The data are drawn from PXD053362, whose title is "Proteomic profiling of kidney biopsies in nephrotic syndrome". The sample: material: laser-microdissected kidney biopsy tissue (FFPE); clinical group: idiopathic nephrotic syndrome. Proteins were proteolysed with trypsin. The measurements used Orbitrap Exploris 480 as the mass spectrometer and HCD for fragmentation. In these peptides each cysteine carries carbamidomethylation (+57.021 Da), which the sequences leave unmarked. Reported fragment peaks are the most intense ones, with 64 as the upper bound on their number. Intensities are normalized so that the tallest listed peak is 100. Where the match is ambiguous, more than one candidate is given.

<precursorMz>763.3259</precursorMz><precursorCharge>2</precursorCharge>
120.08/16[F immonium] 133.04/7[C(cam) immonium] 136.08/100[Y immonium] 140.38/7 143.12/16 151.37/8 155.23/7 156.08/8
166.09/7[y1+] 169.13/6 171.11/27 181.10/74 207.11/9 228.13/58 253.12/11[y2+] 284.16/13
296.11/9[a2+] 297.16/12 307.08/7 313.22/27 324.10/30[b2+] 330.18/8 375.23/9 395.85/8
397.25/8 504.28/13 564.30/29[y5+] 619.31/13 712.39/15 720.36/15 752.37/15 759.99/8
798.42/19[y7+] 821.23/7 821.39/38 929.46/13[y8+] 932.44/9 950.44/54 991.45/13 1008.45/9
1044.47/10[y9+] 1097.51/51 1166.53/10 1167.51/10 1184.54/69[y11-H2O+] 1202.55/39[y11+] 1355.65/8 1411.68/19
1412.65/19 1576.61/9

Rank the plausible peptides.
1. YCGTDMPHPITSF [high, 99%]

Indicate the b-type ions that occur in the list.
b2.

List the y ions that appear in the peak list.
y1, y2, y5, y7, y8, y9 and y11.

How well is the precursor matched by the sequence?
A theoretical m/z of 763.3261 puts the error at -0.3 ppm.

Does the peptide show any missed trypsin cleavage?
Count: 0.